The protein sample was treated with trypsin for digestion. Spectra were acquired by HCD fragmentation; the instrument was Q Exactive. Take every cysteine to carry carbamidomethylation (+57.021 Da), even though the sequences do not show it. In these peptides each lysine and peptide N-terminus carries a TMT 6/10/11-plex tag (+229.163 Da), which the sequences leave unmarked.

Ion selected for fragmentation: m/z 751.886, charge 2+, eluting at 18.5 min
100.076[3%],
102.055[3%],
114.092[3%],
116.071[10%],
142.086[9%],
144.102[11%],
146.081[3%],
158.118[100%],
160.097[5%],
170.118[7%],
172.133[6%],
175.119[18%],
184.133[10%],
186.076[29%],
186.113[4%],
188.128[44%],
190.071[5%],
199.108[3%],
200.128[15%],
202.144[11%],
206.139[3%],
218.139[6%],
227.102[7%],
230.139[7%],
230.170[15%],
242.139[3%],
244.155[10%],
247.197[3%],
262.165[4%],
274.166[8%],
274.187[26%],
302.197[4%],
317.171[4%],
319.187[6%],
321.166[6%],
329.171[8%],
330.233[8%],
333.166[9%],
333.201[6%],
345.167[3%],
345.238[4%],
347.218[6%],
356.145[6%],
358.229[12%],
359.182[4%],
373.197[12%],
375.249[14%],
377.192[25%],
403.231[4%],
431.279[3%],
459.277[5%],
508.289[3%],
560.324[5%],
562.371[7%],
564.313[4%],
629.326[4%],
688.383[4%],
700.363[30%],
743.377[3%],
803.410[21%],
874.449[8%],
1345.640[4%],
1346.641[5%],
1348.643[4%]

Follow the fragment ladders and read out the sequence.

Given a precursor m/z of 751.886 and a charge of 2+, the neutral mass equals 1501.757 Da.

The y ions, taken from the C-terminus, build up from water plus a proton (19.018):
y1 175.119: +156.101 = R
y2 274.187: +99.068 = V
y3 403.231: +129.044 = E
y5 629.326: +226.095 = a gap, perhaps E + P
y6 700.363: +71.037 = A
MH+ exceeds the last y ion by 802.40, corresponding to a gap that this step does not resolve

For the b series, read from the N-terminus and start from a proton (1.007):
b1 358.229: +357.222 = Q with the terminal +229.16
b2 459.277: +101.048 = T
b3 560.324: +101.047 = T
b4 688.383: +128.059 = Q
b5 803.410: +115.027 = D
b6 874.449: +71.039 = A

From these steps alone: QTTQDA<gap 226.095>EVR.

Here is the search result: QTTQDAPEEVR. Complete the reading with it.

- PE: calculated 226.095, observed 226.095
Total: 1501.758 Da calculated, 1501.757 Da from the precursor.

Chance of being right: 99%
Explained peaks: 102.055 imm E | 175.119 y1 | 230.170 intact tag | 274.187 y2 | 330.233 a1 | 356.145 int PEE | 358.229 b1 | 403.231 y3 | 431.279 a2 | 459.277 b2 | 560.324 b3 | 629.326 y5 | 688.383 b4 | 700.363 y6 | 743.377 prec-NH3 2+ | 803.410 b5 | 874.449 b6